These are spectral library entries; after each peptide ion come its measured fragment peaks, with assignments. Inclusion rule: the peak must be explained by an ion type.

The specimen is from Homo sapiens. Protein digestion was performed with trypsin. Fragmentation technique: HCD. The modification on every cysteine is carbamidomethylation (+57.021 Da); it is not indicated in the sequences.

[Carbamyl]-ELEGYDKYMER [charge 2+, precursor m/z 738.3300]
{102.056, 25%} "imm(E)"
{112.088, 5%} "imm(R-NH3)"
{136.076, 40%} "imm(Y)"
{145.061, 23%} "a1"
{158.093, 5%} "y1-NH3"
{173.056, 100%} "b1"
{175.119, 67%} "y1"
{187.071, 6%} "int. EG"
{215.139, 28%} "int. LE-CO"
{225.124, 8%} "int. LE-H2O"
{243.135, 22%} "int. LE"
{244.129, 12%} "int. DK"
{258.145, 14%} "a2"
{286.140, 47%} "b2"
{421.200, 5%} "y6++"
{435.204, 16%} "y3"
{531.240, 8%} "y8++"
{587.247, 4%} "y9-NH3++"
{595.762, 7%} "y9++"
{598.264, 33%} "y4"
{652.299, 5%} "y10++"
{726.358, 40%} "y5"
{841.389, 44%} "y6"
{1004.447, 5%} "y7"
{1061.471, 48%} "y8"
{1190.504, 28%} "y9"
Confidence in the match: high, 99%

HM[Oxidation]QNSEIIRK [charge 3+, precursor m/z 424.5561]
{102.056, 25%} "imm(E)"
{110.072, 51%} "imm(H)"
{129.103, 12%} "y1-H2O"
{130.087, 12%} "y1-NH3"
{147.113, 15%} "y1"
{199.072, 9%} "int. SE-H2O"
{217.082, 8%} "int. SE"
{221.104, 29%} "b2-CH4SO"
{255.593, 7%} "b4-NH3++"
{265.195, 13%} "y4++"
{276.102, 8%} "int. M[Oxidation]Q"
{285.101, 23%} "b2"
{286.187, 11%} "y2-NH3"
{298.616, 12%} "b5-H2O++"
{303.214, 19%} "y2"
{307.621, 11%} "b5++"
{320.711, 11%} "y5-H2O++"
{349.162, 10%} "b3-CH4SO"
{383.276, 7%} "int. IIR"
{395.149, 7%} "b3-H2O"
{399.272, 10%} "y3-NH3"
{413.161, 10%} "b3"
{416.298, 84%} "y3"
{463.205, 13%} "b4-CH4SO"
{512.319, 10%} "int. EIIR"
{527.204, 29%} "b4"
{529.383, 100%} "y4"
{550.238, 7%} "b5-CH4SO"
{596.225, 15%} "b5-H2O"
{614.236, 19%} "b5"
{640.414, 17%} "y5-H2O"
{658.425, 43%} "y5"
{725.267, 8%} "b6-H2O"
{726.256, 7%} "b6-NH3"
{743.278, 12%} "b6"
{745.456, 17%} "y6"
Confidence in the match: high, 99%

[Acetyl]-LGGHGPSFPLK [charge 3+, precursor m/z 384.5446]
{110.071, 37%} "imm(H)"
{120.081, 75%} "imm(F)"
{128.107, 100%} "a1"
{129.102, 38%} "y1-H2O"
{130.086, 42%} "y1-NH3"
{147.113, 51%} "y1"
{167.092, 4%} "int. GH-CO"
{183.149, 17%} "int. PL-CO"
{195.087, 6%} "int. GH"
{204.105, 26%} "b4++"
{211.144, 9%} "int. PL"
{232.615, 6%} "b5++"
{252.110, 15%} "int. GGH"
{260.197, 14%} "y2"
{309.131, 8%} "int. GGHG"
{315.653, 5%} "b7-H2O++"
{324.659, 18%} "b7++"
{332.160, 2%} "int. PSF"
{344.705, 6%} "y6++"
{357.250, 51%} "y3"
{379.210, 5%} "a4"
{389.191, 5%} "b4-H2O"
{407.202, 9%} "b4"
{441.746, 11%} "y8++"
{446.215, 6%} "b5-H2O"
{464.224, 12%} "b5"
{470.257, 6%} "y9++"
{489.763, 3%} "y10-H2O++"
{498.766, 22%} "y10++"
{504.319, 6%} "y4"
{591.348, 14%} "y5"
{630.301, 18%} "b7-H2O"
{648.310, 25%} "b7"
{688.403, 12%} "y6"
{745.427, 18%} "y7"
{777.362, 15%} "b8-H2O"
{795.380, 16%} "b8"
Confidence in the match: high, 99%